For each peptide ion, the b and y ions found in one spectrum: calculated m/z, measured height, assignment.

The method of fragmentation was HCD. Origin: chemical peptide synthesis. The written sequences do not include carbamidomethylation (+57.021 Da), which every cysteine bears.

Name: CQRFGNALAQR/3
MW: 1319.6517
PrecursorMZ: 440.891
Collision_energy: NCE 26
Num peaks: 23
175.119 7 y1
187.611 3 y3^2+
223.102 2 b3^2+
244.153 6 y4^2+
279.672 1 y5^2+
289.096 2 b2
303.178 12 y2
325.147 2 b5^2+
374.215 100 y3
382.169 20 b6^2+
417.687 21 b7^2+
445.198 4 b3
474.229 2 b8^2+
487.299 39 y4
516.789 15 y9^2+
558.336 13 y5
580.818 7 y10^2+
592.266 1 b4
649.287 5 b5
672.379 3 y6
729.400 2 y7
763.330 8 b6
834.368 14 b7

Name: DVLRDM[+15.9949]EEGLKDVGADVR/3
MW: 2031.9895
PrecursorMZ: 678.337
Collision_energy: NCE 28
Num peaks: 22
175.119 4 y1
215.103 2 b2
274.187 100 y2
430.235 6 y8^2+
484.288 1 b4
515.288 8 y10^2+
517.273 9 y5
531.232 1 b9^2+
579.809 8 y11^2+
599.315 3 b5
616.341 8 y6
709.335 15 b12^2+
717.848 1 y13^2+
731.368 19 y7
758.869 6 b13^2+
859.463 6 y8
875.393 7 b7
880.412 65 b16^2+
1004.435 6 b8
1029.569 1 y10
1061.457 6 b9
1174.541 14 b10

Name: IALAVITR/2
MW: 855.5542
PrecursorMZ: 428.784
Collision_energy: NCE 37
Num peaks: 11
175.119 36 y1
185.128 91 b2
276.167 13 y2
298.213 9 b3
369.250 2 b4
389.251 29 y3
468.318 2 b5
488.319 60 y4
559.356 100 y5
672.440 89 y6
743.477 66 y7

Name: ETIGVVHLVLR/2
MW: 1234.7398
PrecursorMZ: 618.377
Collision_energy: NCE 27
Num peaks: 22
175.119 25 y1
231.098 23 b2
288.203 17 y2
319.211 9 y5^2+
368.745 12 y6^2+
387.271 11 y3
401.203 16 b4
418.279 5 y7^2+
446.790 46 y8^2+
500.271 20 b5
500.355 22 y4
503.332 71 y9^2+
553.856 20 y10^2+
599.340 6 b6
637.414 83 y5
736.483 100 y6
835.551 21 y7
849.483 5 b8
892.573 99 y8
948.551 9 b9
1005.657 30 y9
1061.635 5 b10

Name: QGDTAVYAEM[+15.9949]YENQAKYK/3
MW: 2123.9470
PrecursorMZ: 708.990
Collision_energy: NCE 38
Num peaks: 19
147.113 58 y1
186.087 13 b2
301.114 15 b3
310.176 100 y2
438.271 49 y3
473.199 6 b5
509.308 42 y4
572.267 15 b6
595.779 7 y9^2+
637.367 18 y5
660.300 6 y10^2+
695.819 12 y11^2+
751.410 58 y6
777.351 4 y12^2+
880.452 54 y7
1043.516 66 y8
1190.551 13 y9
1319.594 19 y10
1390.631 4 y11

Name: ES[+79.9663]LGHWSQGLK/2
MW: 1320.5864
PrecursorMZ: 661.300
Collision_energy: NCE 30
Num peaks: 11
147.113 63 y1
260.197 15 y2
317.218 23 y3
428.227 40 y7^2+
445.277 10 y4
456.738 28 y8^2+
513.280 22 y9^2+
532.309 78 y5
718.388 100 y6
855.447 21 y7
912.469 49 y8

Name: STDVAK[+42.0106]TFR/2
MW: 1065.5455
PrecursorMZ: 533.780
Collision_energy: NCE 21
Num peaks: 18
175.119 6 y1
189.087 32 b2
304.114 37 b3
322.187 11 y2
332.692 4 y5^2+
382.227 4 y6^2+
403.182 26 b4
423.235 27 y3
439.740 17 y7^2+
474.219 14 b5
490.264 7 y8^2+
593.341 40 y4
644.325 9 b6
664.378 100 y5
745.373 3 b7
763.446 27 y6
878.473 63 y7
892.441 2 b8

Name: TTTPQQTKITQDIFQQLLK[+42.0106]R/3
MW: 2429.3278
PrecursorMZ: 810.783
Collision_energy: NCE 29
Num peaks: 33
175.119 33 y1
203.103 21 b2
304.150 1 b3
345.224 36 y2
350.229 2 y5^2+
414.259 6 y6^2+
458.309 51 y3
487.793 12 y7^2+
529.262 2 b5
571.393 50 y4
672.344 21 b12^2+
699.451 81 y5
728.886 3 b13^2+
758.368 3 b7
802.420 3 b14^2+
827.510 73 y6
836.991 5 y13^2+
886.463 3 b8
887.515 6 y14^2+
951.544 8 y15^2+
974.578 100 y7
999.547 12 b9
1015.573 3 y16^2+
1064.100 46 y17^2+
1087.662 15 y8
1100.595 6 b10
1114.624 12 y18^2+
1202.689 18 y9
1330.748 6 y10
1343.680 9 b12
1431.795 11 y11
1456.764 6 b13
1544.880 3 y12

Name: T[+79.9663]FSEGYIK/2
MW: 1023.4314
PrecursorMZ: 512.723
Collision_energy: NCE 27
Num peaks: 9
147.113 75 y1
260.197 25 y2
329.090 7 b2
422.216 17 y7^2+
423.260 4 y3
480.282 48 y4
609.324 25 y5
696.356 100 y6
843.425 36 y7

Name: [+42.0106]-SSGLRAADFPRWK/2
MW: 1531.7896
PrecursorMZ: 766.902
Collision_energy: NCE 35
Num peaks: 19
147.113 4 y1
274.103 12 b3
333.192 7 y2
387.187 4 b4
489.293 2 y3
543.289 8 b5
586.346 10 y4
600.810 19 b11^2+
614.326 2 b6
658.865 1 y11^2+
685.363 3 b7
693.849 4 b12^2+
702.381 6 y12^2+
733.414 60 y5
800.390 100 b8
848.441 4 y6
919.478 6 y7
947.458 13 b9
990.516 10 y8

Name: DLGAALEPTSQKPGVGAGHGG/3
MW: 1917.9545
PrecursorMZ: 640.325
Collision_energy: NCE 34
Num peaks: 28
229.118 51 b2
270.120 19 y3
286.140 81 b3
327.141 9 y4
354.675 2 y9^2+
357.177 28 b4
398.178 4 y5
418.722 3 y10^2+
428.214 21 b5
455.200 18 y6
526.268 9 y12^2+
541.298 5 b6
554.268 3 y7
576.791 7 y13^2+
611.290 7 y8
625.318 100 y14^2+
670.341 2 b7
689.839 11 y15^2+
708.342 86 y9
746.381 7 y16^2+
781.900 9 y17^2+
817.418 1 y18^2+
836.437 14 y10
845.929 6 y19^2+
964.496 3 y11
1051.528 7 y12
1152.576 4 y13
1249.628 20 y14

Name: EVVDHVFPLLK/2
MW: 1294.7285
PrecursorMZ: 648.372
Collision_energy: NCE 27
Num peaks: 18
147.113 100 y1
229.118 52 b2
260.197 72 y2
427.268 27 y7^2+
462.235 18 b8^2+
470.334 94 y4
484.782 20 y8^2+
534.316 89 y9^2+
580.273 28 b5
617.402 51 y5
679.341 55 b6
716.471 37 y6
826.409 83 b7
853.529 40 y7
968.556 43 y8
1036.546 96 b9
1067.625 45 y9
1149.630 60 b10

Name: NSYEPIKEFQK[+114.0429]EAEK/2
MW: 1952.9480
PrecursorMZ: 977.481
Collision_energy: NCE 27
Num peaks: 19
202.082 20 b2
276.155 12 y2
347.193 23 y3
365.146 40 b3
476.235 20 y4
494.188 36 b4
718.373 17 y5
730.891 85 y11^2+
795.412 26 y12^2+
846.432 16 y6
876.944 40 y13^2+
904.429 45 b14^2+
920.460 51 y14^2+
961.463 15 b8
993.500 15 y7
1122.543 43 y8
1250.638 31 y9
1460.774 100 y11
1607.770 14 b12

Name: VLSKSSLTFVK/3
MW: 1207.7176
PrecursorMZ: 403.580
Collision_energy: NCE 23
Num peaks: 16
147.113 5 y1
213.160 14 b2
246.181 3 y2
247.652 2 y4^2+
393.250 5 y3
455.274 6 y8^2+
494.297 12 y4
498.790 100 y9^2+
555.332 88 y10^2+
602.351 2 b6
607.381 2 y5
694.413 4 y6
715.435 2 b7
781.445 23 y7
909.540 1 y8
963.551 2 b9